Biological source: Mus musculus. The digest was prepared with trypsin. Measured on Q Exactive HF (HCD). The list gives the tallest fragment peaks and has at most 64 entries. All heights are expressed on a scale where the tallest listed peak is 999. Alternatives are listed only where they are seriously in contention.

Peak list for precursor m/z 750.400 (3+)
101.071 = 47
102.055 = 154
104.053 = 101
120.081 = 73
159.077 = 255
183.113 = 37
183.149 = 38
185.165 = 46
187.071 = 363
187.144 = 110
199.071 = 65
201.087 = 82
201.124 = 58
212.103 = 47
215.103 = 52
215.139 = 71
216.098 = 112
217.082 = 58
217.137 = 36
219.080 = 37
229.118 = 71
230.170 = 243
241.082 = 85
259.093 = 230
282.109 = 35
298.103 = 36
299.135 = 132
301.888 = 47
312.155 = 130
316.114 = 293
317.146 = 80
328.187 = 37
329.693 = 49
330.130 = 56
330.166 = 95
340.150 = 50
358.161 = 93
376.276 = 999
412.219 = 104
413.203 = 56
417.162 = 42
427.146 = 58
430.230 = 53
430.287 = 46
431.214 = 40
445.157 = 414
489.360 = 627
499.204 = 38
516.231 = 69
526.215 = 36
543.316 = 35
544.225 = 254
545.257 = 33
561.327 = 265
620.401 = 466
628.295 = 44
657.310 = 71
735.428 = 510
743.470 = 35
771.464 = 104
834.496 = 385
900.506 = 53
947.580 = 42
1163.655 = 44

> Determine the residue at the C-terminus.
K, lysine.

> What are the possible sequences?
* DAEEVISQTIDTIVDMIK[TMT6plex] (prob. 99%)

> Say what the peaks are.
376.276,y1 +K[TMT6plex]
489.360,y2 +I
620.401,y3 +M
735.428,y4 +D
834.496,y5 +V
947.580,y6 +I
1163.655,y8 +DT
187.071,b2 +DA
316.114,b3 +E
445.157,b4 +E
544.225,b5 +V
657.310,b6 +I
298.103,b3-H2O
427.146,b4-H2O
526.215,b5-H2O
159.077,a2
417.162,a4
516.231,a5
183.113,internal IS-H2O
187.144,internal TI-CO
199.071,internal DT-H2O
201.087,internal AE
201.124,internal IS
215.103,internal VD
215.139,internal TI
216.098,internal SQ
217.082,internal DT
229.118,internal EV
241.082,internal EE-H2O
259.093,internal EE
299.135,internal SQT-H2O
312.155,internal TID-H2O
317.146,internal SQT
328.187,internal IVD
330.130,internal AEE
330.166,internal TID
340.150,internal EEV-H2O
358.161,internal EEV
430.230,internal ISQT
431.214,internal TIDT
101.071,imm(Q)
102.055,imm(E)
104.053,imm(M)
230.170,tag ion

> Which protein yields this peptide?
Collagen alpha-1(VI) chain (Col6a1, Q04857), residues 222 to 239.

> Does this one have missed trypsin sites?
It has none.

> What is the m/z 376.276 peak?
At m/z 376.276 the ion is y1, which denotes the last residue (K), charge 1+.